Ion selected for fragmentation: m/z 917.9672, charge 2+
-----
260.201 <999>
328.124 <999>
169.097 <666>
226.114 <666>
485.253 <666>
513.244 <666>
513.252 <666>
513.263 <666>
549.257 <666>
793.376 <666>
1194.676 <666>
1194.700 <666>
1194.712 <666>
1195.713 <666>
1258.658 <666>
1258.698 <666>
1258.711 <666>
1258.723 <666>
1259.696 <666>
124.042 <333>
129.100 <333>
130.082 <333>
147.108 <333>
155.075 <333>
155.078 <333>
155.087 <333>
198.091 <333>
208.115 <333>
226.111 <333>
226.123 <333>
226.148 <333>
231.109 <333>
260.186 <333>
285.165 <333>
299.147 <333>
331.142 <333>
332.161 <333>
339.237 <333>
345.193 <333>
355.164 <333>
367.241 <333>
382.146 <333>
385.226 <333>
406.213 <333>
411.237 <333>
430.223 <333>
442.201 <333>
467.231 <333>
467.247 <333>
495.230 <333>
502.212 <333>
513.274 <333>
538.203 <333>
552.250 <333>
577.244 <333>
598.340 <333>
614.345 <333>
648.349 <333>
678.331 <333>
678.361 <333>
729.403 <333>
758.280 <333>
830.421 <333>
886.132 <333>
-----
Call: GPAFGM(+15.99)PGVLVDGM(+15.99)DVLK
How sure: 90%
Mods: oxidation on M6 and oxidation on M14
Calculated mass: 1833.9005 Da
Cleavages seen: 5 of 17
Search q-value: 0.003
Protein: Pyruvate dehydrogenase E1 component subunit alpha (CHLRE_02g099850v5, A0A2K3E272)
Protein positions: 314-331
Protein's organism: Chlamydomonas reinhardtii
Order not fixed by the main ion series: G1-A3, F4-M6, P7-V11, G13-V16, L17-K18
Peak identities:
| m/z | ion |
|---|---|
| 226.123 | b3 |
| 260.201 | y2 |
| 513.252 | b6-CH4SO |
| 549.257 | a6 |
| 577.244 | b6 |
| 678.361 | y6 |
| 793.376 | y7 |
| 1194.676 | y12-CH4SO |
| 1258.658 | y12 |

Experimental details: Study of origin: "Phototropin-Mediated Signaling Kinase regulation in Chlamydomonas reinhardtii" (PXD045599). Species of origin: Chlamydomonas reinhardtii. Digestion of the proteins employed trypsin. Source instrument: TripleTOF 5600.